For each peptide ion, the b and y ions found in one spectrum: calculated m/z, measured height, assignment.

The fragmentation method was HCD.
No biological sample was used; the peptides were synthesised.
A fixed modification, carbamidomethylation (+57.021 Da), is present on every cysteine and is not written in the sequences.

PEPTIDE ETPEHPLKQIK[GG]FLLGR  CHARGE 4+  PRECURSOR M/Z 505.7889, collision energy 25
m/z: 175.12 | rel: 0.01 | id: y1
m/z: 231.10 | rel: 0.04 | id: b2
m/z: 232.14 | rel: 0.05 | id: y2
m/z: 345.22 | rel: 0.14 | id: y3
m/z: 424.26 | rel: 0.02 | id: y6^2
m/z: 458.31 | rel: 0.07 | id: y4
m/z: 476.30 | rel: 0.07 | id: y11^3
m/z: 480.80 | rel: 0.01 | id: y7^2
m/z: 521.99 | rel: 0.11 | id: y12^3
m/z: 544.83 | rel: 0.02 | id: y8^2
m/z: 565.00 | rel: 0.04 | id: y13^3
m/z: 597.35 | rel: 1.00 | id: y14^3
m/z: 605.38 | rel: 0.10 | id: y5
m/z: 631.04 | rel: 0.02 | id: y15^3
m/z: 713.95 | rel: 0.12 | id: y11^2
m/z: 782.48 | rel: 0.03 | id: y12^2
m/z: 847.51 | rel: 0.02 | id: y6

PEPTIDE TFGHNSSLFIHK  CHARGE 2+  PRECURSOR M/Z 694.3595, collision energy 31
m/z: 147.11 | rel: 0.21 | id: y1
m/z: 249.12 | rel: 0.18 | id: b2
m/z: 284.17 | rel: 1.00 | id: y2
m/z: 306.14 | rel: 0.04 | id: b3
m/z: 397.26 | rel: 0.18 | id: y3
m/z: 422.70 | rel: 0.02 | id: b8^2
m/z: 443.20 | rel: 0.21 | id: b4
m/z: 496.24 | rel: 0.02 | id: b9^2
m/z: 541.79 | rel: 0.41 | id: y9^2
m/z: 544.32 | rel: 0.15 | id: y4
m/z: 552.78 | rel: 0.16 | id: b10^2
m/z: 557.25 | rel: 0.18 | id: b5
m/z: 570.30 | rel: 0.63 | id: y10^2
m/z: 621.31 | rel: 0.13 | id: b11^2
m/z: 643.84 | rel: 0.20 | id: y11^2
m/z: 644.28 | rel: 0.07 | id: b6
m/z: 657.41 | rel: 0.06 | id: y5
m/z: 731.31 | rel: 0.08 | id: b7
m/z: 744.44 | rel: 0.09 | id: y6
m/z: 831.47 | rel: 0.29 | id: y7
m/z: 844.39 | rel: 0.23 | id: b8
m/z: 945.52 | rel: 0.50 | id: y8
m/z: 991.46 | rel: 0.43 | id: b9
m/z: 1082.57 | rel: 0.05 | id: y9
m/z: 1104.55 | rel: 0.41 | id: b10
m/z: 1139.60 | rel: 0.21 | id: y10
m/z: 1241.61 | rel: 0.04 | id: b11

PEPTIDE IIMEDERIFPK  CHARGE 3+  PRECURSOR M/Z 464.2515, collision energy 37
m/z: 147.11 | rel: 0.26 | id: y1
m/z: 227.18 | rel: 0.15 | id: b2
m/z: 244.17 | rel: 1.00 | id: y2
m/z: 330.71 | rel: 0.02 | id: y5^2
m/z: 391.23 | rel: 0.13 | id: y3
m/z: 395.23 | rel: 0.15 | id: y6^2
m/z: 452.75 | rel: 0.04 | id: y7^2
m/z: 504.32 | rel: 0.02 | id: y4
m/z: 517.27 | rel: 0.06 | id: y8^2
m/z: 582.79 | rel: 0.22 | id: y9^2
m/z: 639.33 | rel: 0.04 | id: y10^2
m/z: 660.42 | rel: 0.08 | id: y5
m/z: 789.46 | rel: 0.34 | id: y6
m/z: 887.43 | rel: 0.11 | id: b7
m/z: 904.49 | rel: 0.28 | id: y7
m/z: 1033.53 | rel: 0.34 | id: y8
m/z: 1147.58 | rel: 0.02 | id: b9
m/z: 1164.57 | rel: 0.14 | id: y9

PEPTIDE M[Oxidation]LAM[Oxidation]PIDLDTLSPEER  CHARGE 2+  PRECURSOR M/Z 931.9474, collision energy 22
m/z: 175.12 | rel: 0.05 | id: y1
m/z: 261.13 | rel: 0.30 | id: b2
m/z: 304.16 | rel: 0.09 | id: y2
m/z: 332.16 | rel: 0.39 | id: b3
m/z: 479.20 | rel: 1.00 | id: b4
m/z: 530.26 | rel: 0.59 | id: y4
m/z: 576.25 | rel: 0.01 | id: b5
m/z: 617.29 | rel: 0.57 | id: y5
m/z: 689.34 | rel: 0.20 | id: b6
m/z: 692.85 | rel: 0.15 | id: y12^2
m/z: 730.37 | rel: 0.08 | id: y6
m/z: 766.37 | rel: 0.24 | id: y13^2
m/z: 801.89 | rel: 0.19 | id: y14^2
m/z: 804.36 | rel: 0.10 | id: b7
m/z: 831.42 | rel: 0.15 | id: y7
m/z: 858.43 | rel: 0.02 | id: y15^2
m/z: 917.45 | rel: 0.09 | id: b8
m/z: 946.45 | rel: 0.20 | id: y8
m/z: 1032.47 | rel: 0.07 | id: b9
m/z: 1059.53 | rel: 0.14 | id: y9
m/z: 1133.52 | rel: 0.03 | id: b10
m/z: 1174.56 | rel: 0.28 | id: y10
m/z: 1246.61 | rel: 0.14 | id: b11
m/z: 1287.64 | rel: 0.03 | id: y11
m/z: 1333.64 | rel: 0.15 | id: b12
m/z: 1384.70 | rel: 0.97 | id: y12
m/z: 1531.73 | rel: 0.20 | id: y13
m/z: 1602.77 | rel: 0.08 | id: y14
m/z: 1688.78 | rel: 0.01 | id: b15

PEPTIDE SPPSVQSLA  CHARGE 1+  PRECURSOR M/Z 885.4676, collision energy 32
m/z: 185.09 | rel: 1.00 | id: b2
m/z: 282.14 | rel: 0.53 | id: b3
m/z: 369.18 | rel: 0.45 | id: b4
m/z: 418.23 | rel: 0.16 | id: y4
m/z: 468.25 | rel: 0.71 | id: b5
m/z: 596.30 | rel: 0.90 | id: b6
m/z: 683.34 | rel: 0.36 | id: b7
m/z: 701.38 | rel: 0.39 | id: y7
m/z: 796.42 | rel: 0.60 | id: b8
m/z: 798.44 | rel: 0.95 | id: y8

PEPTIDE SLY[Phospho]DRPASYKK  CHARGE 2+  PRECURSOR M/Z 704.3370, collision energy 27
m/z: 147.11 | rel: 0.57 | id: y1
m/z: 201.12 | rel: 0.14 | id: b2
m/z: 275.21 | rel: 0.36 | id: y2
m/z: 438.27 | rel: 0.11 | id: y3
m/z: 444.15 | rel: 0.17 | id: b3
m/z: 525.30 | rel: 0.15 | id: y4
m/z: 559.18 | rel: 0.41 | id: b4
m/z: 604.28 | rel: 0.51 | id: y9^2
m/z: 631.28 | rel: 0.79 | id: b10^2
m/z: 660.82 | rel: 0.16 | id: y10^2
m/z: 693.39 | rel: 0.26 | id: y6
m/z: 715.28 | rel: 0.44 | id: b5
m/z: 849.49 | rel: 0.56 | id: y7
m/z: 883.37 | rel: 0.26 | id: b7
m/z: 964.52 | rel: 0.11 | id: y8
m/z: 970.40 | rel: 0.15 | id: b8
m/z: 1133.47 | rel: 0.59 | id: b9
m/z: 1207.55 | rel: 0.29 | id: y9
m/z: 1261.56 | rel: 1.00 | id: b10

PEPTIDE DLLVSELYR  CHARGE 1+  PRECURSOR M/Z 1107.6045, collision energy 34
m/z: 175.12 | rel: 0.68 | id: y1
m/z: 229.12 | rel: 0.38 | id: b2
m/z: 338.18 | rel: 0.14 | id: y2
m/z: 342.20 | rel: 0.78 | id: b3
m/z: 441.27 | rel: 0.34 | id: b4
m/z: 451.27 | rel: 0.42 | id: y3
m/z: 528.30 | rel: 0.09 | id: b5
m/z: 580.31 | rel: 0.07 | id: y4
m/z: 657.35 | rel: 0.14 | id: b6
m/z: 667.34 | rel: 0.09 | id: y5
m/z: 766.41 | rel: 0.06 | id: y6
m/z: 770.43 | rel: 0.09 | id: b7
m/z: 879.49 | rel: 0.06 | id: y7
m/z: 933.49 | rel: 0.02 | id: b8
m/z: 992.58 | rel: 1.00 | id: y8

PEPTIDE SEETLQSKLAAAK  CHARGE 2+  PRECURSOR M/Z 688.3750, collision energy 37
m/z: 147.11 | rel: 0.32 | id: y1
m/z: 217.08 | rel: 1.00 | id: b2
m/z: 218.15 | rel: 0.26 | id: y2
m/z: 289.19 | rel: 0.21 | id: y3
m/z: 346.12 | rel: 0.28 | id: b3
m/z: 360.22 | rel: 0.24 | id: y4
m/z: 408.75 | rel: 0.02 | id: y8^2
m/z: 447.17 | rel: 0.22 | id: b4
m/z: 465.29 | rel: 0.05 | id: y9^2
m/z: 473.31 | rel: 0.20 | id: y5
m/z: 515.82 | rel: 0.07 | id: y10^2
m/z: 560.26 | rel: 0.05 | id: b5
m/z: 580.34 | rel: 0.06 | id: y11^2
m/z: 601.40 | rel: 0.13 | id: y6
m/z: 644.86 | rel: 0.02 | id: y12^2
m/z: 688.44 | rel: 0.35 | id: y7
m/z: 775.35 | rel: 0.02 | id: b7
m/z: 816.49 | rel: 0.33 | id: y8
m/z: 903.44 | rel: 0.02 | id: b8
m/z: 929.58 | rel: 0.20 | id: y9
m/z: 1016.53 | rel: 0.04 | id: b9
m/z: 1030.63 | rel: 0.14 | id: y10
m/z: 1087.56 | rel: 0.03 | id: b10
m/z: 1158.60 | rel: 0.01 | id: b11
m/z: 1159.67 | rel: 0.09 | id: y11

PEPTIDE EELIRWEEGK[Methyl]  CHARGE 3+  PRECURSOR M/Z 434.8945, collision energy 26
m/z: 161.13 | rel: 0.02 | id: y1
m/z: 218.15 | rel: 0.19 | id: y2
m/z: 259.09 | rel: 0.03 | id: b2
m/z: 347.19 | rel: 0.11 | id: y3
m/z: 409.71 | rel: 1.00 | id: y6^2
m/z: 466.25 | rel: 0.70 | id: y7^2
m/z: 476.24 | rel: 0.03 | id: y4
m/z: 522.80 | rel: 0.70 | id: y8^2
m/z: 587.32 | rel: 0.12 | id: y9^2
m/z: 662.31 | rel: 0.07 | id: y5
m/z: 827.44 | rel: 0.02 | id: b6

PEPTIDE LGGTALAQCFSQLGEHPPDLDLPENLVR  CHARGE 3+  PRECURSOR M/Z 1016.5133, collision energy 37
m/z: 171.11 | rel: 0.11 | id: b2
m/z: 175.12 | rel: 0.23 | id: y1
m/z: 228.13 | rel: 0.13 | id: b3
m/z: 274.19 | rel: 0.03 | id: y2
m/z: 329.18 | rel: 0.10 | id: b4
m/z: 364.21 | rel: 0.02 | id: y6^2
m/z: 387.27 | rel: 0.04 | id: y3
m/z: 400.22 | rel: 0.25 | id: b5
m/z: 501.31 | rel: 0.21 | id: y4
m/z: 513.30 | rel: 0.05 | id: b6
m/z: 584.34 | rel: 0.03 | id: b7
m/z: 630.36 | rel: 0.03 | id: y5
m/z: 640.85 | rel: 0.05 | id: y11^2
m/z: 689.37 | rel: 0.51 | id: y12^2
m/z: 727.41 | rel: 0.40 | id: y6
m/z: 757.90 | rel: 0.08 | id: y13^2
m/z: 840.49 | rel: 0.95 | id: y7
m/z: 850.93 | rel: 0.05 | id: y15^2
m/z: 907.48 | rel: 0.05 | id: y16^2
m/z: 955.52 | rel: 0.11 | id: y8
m/z: 1015.02 | rel: 0.08 | id: y18^2
m/z: 1068.60 | rel: 0.32 | id: y9
m/z: 1088.56 | rel: 0.07 | id: y19^2
m/z: 1168.57 | rel: 0.07 | id: y20^2
m/z: 1183.63 | rel: 0.10 | id: y10
m/z: 1232.60 | rel: 0.03 | id: y21^2
m/z: 1268.12 | rel: 0.07 | id: y22^2
m/z: 1280.68 | rel: 0.29 | id: y11
m/z: 1324.66 | rel: 0.02 | id: y23^2
m/z: 1377.74 | rel: 1.00 | id: y12
m/z: 1514.80 | rel: 0.10 | id: y13
m/z: 1643.84 | rel: 0.02 | id: y14
m/z: 1700.86 | rel: 0.07 | id: y15
m/z: 1813.94 | rel: 0.02 | id: y16

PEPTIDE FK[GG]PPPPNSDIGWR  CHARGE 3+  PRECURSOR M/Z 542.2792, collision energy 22
m/z: 175.12 | rel: 0.06 | id: y1
m/z: 292.66 | rel: 0.77 | id: b4^2
m/z: 341.19 | rel: 1.00 | id: b5^2
m/z: 389.72 | rel: 0.17 | id: b6^2
m/z: 390.21 | rel: 0.65 | id: b2
m/z: 418.22 | rel: 0.51 | id: y3
m/z: 446.74 | rel: 0.16 | id: b7^2
m/z: 487.27 | rel: 0.16 | id: b3
m/z: 490.25 | rel: 0.09 | id: b8^2
m/z: 521.26 | rel: 0.15 | id: y9^2
m/z: 531.30 | rel: 0.36 | id: y4
m/z: 547.77 | rel: 0.17 | id: b9^2
m/z: 584.32 | rel: 0.51 | id: b4
m/z: 618.31 | rel: 0.68 | id: y11^2
m/z: 646.33 | rel: 0.30 | id: y5
m/z: 681.37 | rel: 0.23 | id: b5
m/z: 733.36 | rel: 0.54 | id: y6
m/z: 847.41 | rel: 0.42 | id: y7
m/z: 944.46 | rel: 0.64 | id: y8
m/z: 1041.51 | rel: 0.07 | id: y9

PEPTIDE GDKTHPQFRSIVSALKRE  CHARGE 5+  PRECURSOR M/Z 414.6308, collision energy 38
m/z: 148.06 | rel: 0.07 | id: y1
m/z: 173.06 | rel: 0.12 | id: b2
m/z: 270.13 | rel: 0.02 | id: b5^2
m/z: 273.17 | rel: 0.11 | id: y4^2
m/z: 301.15 | rel: 0.06 | id: b3
m/z: 304.16 | rel: 0.32 | id: y2
m/z: 308.69 | rel: 0.04 | id: y5^2
m/z: 352.21 | rel: 0.11 | id: y6^2
m/z: 356.52 | rel: 0.04 | id: b9^3
m/z: 385.53 | rel: 0.08 | id: b10^3
m/z: 402.20 | rel: 0.09 | id: b4
m/z: 423.22 | rel: 0.05 | id: b11^3
m/z: 432.26 | rel: 1.00 | id: y3
m/z: 510.96 | rel: 0.05 | id: y13^3
m/z: 539.26 | rel: 0.13 | id: b5
m/z: 545.34 | rel: 0.43 | id: y4
m/z: 577.79 | rel: 0.04 | id: b10^2
m/z: 616.38 | rel: 0.19 | id: y5
m/z: 634.33 | rel: 0.09 | id: b11^2
m/z: 653.39 | rel: 0.18 | id: y11^2
m/z: 683.86 | rel: 0.03 | id: b12^2
m/z: 703.41 | rel: 0.56 | id: y6
m/z: 717.41 | rel: 0.16 | id: y12^2
m/z: 765.94 | rel: 0.18 | id: y13^2
m/z: 802.48 | rel: 0.12 | id: y7
m/z: 1002.59 | rel: 0.03 | id: y9

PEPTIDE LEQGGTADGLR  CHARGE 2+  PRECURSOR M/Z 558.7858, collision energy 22
m/z: 175.12 | rel: 0.04 | id: y1
m/z: 243.13 | rel: 0.43 | id: b2
m/z: 345.22 | rel: 0.09 | id: y3
m/z: 371.19 | rel: 0.23 | id: b3
m/z: 428.21 | rel: 0.06 | id: b4
m/z: 437.72 | rel: 1.00 | id: y9^2
m/z: 460.25 | rel: 0.09 | id: y4
m/z: 485.24 | rel: 0.02 | id: b5
m/z: 502.24 | rel: 0.13 | id: y10^2
m/z: 531.29 | rel: 0.12 | id: y5
m/z: 586.28 | rel: 0.03 | id: b6
m/z: 632.34 | rel: 0.06 | id: y6
m/z: 657.32 | rel: 0.01 | id: b7
m/z: 689.36 | rel: 0.13 | id: y7
m/z: 746.38 | rel: 0.52 | id: y8
m/z: 772.35 | rel: 0.02 | id: b8
m/z: 874.44 | rel: 0.45 | id: y9
m/z: 1003.48 | rel: 0.02 | id: y10

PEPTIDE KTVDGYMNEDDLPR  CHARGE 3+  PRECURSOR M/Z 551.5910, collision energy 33
m/z: 136.59 | rel: 0.02 | id: y2^2
m/z: 175.12 | rel: 0.20 | id: y1
m/z: 193.13 | rel: 0.01 | id: y3^2
m/z: 230.15 | rel: 0.04 | id: b2
m/z: 272.17 | rel: 0.81 | id: y2
m/z: 308.16 | rel: 0.01 | id: y5^2
m/z: 329.22 | rel: 0.07 | id: b3
m/z: 385.26 | rel: 0.68 | id: y3
m/z: 429.70 | rel: 0.01 | id: y7^2
m/z: 444.25 | rel: 0.17 | id: b4
m/z: 500.28 | rel: 0.80 | id: y4
m/z: 501.27 | rel: 0.31 | id: b5
m/z: 519.73 | rel: 0.03 | id: b9^2
m/z: 615.31 | rel: 0.86 | id: y5
m/z: 664.33 | rel: 1.00 | id: b6
m/z: 744.35 | rel: 0.40 | id: y6
m/z: 795.37 | rel: 0.27 | id: b7
m/z: 858.40 | rel: 0.45 | id: y7
m/z: 909.41 | rel: 0.12 | id: b8
m/z: 989.44 | rel: 0.04 | id: y8
m/z: 1038.46 | rel: 0.02 | id: b9
m/z: 1268.51 | rel: 0.03 | id: b11